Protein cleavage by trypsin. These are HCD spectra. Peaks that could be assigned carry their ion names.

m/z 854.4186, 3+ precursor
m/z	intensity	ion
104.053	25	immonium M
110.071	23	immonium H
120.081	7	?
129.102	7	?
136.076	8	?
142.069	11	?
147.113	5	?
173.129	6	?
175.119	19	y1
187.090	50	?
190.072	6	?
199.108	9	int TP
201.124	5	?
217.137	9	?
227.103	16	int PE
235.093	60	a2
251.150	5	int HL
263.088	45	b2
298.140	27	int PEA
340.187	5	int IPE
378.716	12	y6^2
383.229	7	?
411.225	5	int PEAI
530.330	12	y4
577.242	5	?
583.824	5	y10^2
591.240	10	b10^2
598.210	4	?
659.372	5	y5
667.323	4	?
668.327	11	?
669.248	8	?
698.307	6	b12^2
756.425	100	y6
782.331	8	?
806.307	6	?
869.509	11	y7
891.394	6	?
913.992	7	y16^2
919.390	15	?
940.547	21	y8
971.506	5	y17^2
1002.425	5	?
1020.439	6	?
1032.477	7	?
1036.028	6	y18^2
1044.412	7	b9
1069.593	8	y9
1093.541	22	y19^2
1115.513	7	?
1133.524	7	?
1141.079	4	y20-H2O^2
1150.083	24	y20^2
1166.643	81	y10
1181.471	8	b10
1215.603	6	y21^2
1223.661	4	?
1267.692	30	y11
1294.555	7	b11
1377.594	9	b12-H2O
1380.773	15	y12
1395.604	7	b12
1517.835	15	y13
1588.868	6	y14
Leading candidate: MMIDEDTHAHLTPEAIPELLER, high
Calculated monoisotopic mass: 2560.2302 Da
Precursor mass error: +1.5 ppm
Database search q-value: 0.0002
Peptide ends: one end was not made by the enzyme
Residues whose order the peaks leave open: T7-H8, L19-E21